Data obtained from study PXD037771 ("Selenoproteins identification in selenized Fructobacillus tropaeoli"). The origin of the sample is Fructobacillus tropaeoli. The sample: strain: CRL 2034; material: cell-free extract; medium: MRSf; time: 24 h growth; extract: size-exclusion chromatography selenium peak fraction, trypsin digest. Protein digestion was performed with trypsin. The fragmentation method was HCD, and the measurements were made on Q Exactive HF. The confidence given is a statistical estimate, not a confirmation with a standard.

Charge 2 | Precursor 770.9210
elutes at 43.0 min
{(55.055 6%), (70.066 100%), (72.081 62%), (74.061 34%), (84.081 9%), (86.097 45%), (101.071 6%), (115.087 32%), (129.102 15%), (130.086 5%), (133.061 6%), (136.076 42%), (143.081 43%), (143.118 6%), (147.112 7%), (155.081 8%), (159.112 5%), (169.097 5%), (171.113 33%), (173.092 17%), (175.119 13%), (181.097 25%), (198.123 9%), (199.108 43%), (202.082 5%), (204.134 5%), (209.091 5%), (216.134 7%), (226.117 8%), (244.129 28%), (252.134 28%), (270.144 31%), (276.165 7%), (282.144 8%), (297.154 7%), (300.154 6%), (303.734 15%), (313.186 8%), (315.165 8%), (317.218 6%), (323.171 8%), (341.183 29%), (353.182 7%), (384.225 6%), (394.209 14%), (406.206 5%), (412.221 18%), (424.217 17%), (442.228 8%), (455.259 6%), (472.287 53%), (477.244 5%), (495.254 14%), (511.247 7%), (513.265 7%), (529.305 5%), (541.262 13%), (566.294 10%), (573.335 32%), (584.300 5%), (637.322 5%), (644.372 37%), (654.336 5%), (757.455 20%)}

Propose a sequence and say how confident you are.
AATPTAAAELATPVTR [99%]

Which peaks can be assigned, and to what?
70.066 immonium P, 72.081 immonium V, 74.061 immonium T, 86.097 immonium L/I, 115.087 a2, 143.081 b2, 155.081 internal AT-H2O, 171.113 internal TP-CO, 173.092 internal AT, 175.119 y1, 181.097 internal TP-H2O, 199.108 internal TP, 216.134 a3, 226.117 b3-H2O, 244.129 b3, 252.134 internal ATP-H2O, 270.144 internal ATP, 276.165 y2, 282.144 internal TPT-H2O, 300.154 internal TPT, 313.186 a4, 315.165 internal TAAA, 323.171 b4-H2O, 341.183 b4, 412.221 internal PTAAA, 424.217 b5-H2O, 442.228 b5, 455.259 y4-NH3, 472.287 y4, 495.254 b6-H2O, 513.265 b6, 541.262 internal PTAAAE, 566.294 b7-H2O, 573.335 y5, 584.300 b7, 644.372 y6, 757.455 y7

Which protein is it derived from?
Exodeoxyribonuclease 7 large subunit (xseA, A0ABM9MQI0), residues 252 to 267.

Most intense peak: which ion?
What appears at m/z 70.066 is immonium P, namely the immonium ion of proline.

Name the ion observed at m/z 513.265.
The m/z 513.265 peak is b6, meaning the first 6 residues (AATPTA), charge 1+.